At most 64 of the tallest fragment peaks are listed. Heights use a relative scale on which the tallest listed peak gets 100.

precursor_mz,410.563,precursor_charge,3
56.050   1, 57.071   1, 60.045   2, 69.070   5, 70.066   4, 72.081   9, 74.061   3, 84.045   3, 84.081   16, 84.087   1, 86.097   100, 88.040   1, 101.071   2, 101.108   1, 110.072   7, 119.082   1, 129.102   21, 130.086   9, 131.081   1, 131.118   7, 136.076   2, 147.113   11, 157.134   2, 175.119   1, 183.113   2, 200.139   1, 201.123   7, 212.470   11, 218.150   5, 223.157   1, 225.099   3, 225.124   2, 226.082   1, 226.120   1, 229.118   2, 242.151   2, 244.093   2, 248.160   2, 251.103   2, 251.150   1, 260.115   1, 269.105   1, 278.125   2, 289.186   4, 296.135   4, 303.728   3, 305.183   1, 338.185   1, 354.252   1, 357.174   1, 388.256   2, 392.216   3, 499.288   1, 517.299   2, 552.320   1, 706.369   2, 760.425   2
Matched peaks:
- 72.081: imm. V
- 74.061: y1^2
- 84.045: imm. E-18
- 84.081: imm. K-17
- 86.097: imm. L/I
- 88.040: imm. D
- 101.071: imm. Q
- 101.108: imm. K
- 129.102: y1-18
- 130.086: y1-17
- 147.113: y1
- 200.139: y2-18
- 201.123: y2-17
- 218.150: y2
- 225.124: b2-17
- 229.118: internal DI
- 242.151: b2
- 244.093: internal QD
- 289.186: y3
- 357.174: b3
- 388.256: y4
- 499.288: y5-18
- 517.299: y5
- 760.425: y7
Call: LQDIDKEVAAK - 99%
Chemical formula: C53H92N14O19; Monoisotopic mass: 1228.6663 Da; Matched intensity: 72%; Bonds covered: 8 of 10; From protein: Extracellular matrix binding protein (FTRO_0010710, A0A3F3H5N4); Location: 188-198; Taxon: Fructobacillus tropaeoli

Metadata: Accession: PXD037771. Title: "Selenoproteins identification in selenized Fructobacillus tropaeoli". Biological source: Fructobacillus tropaeoli. Recorded for this sample: strain: CRL 2034; material: cell-free extract; medium: MRSf; time: 24 h growth; extract: size-exclusion chromatography selenium peak fraction, trypsin digest. The protein sample was treated with trypsin for digestion. The spectra come from Q Exactive HF, and fragmentation was by HCD.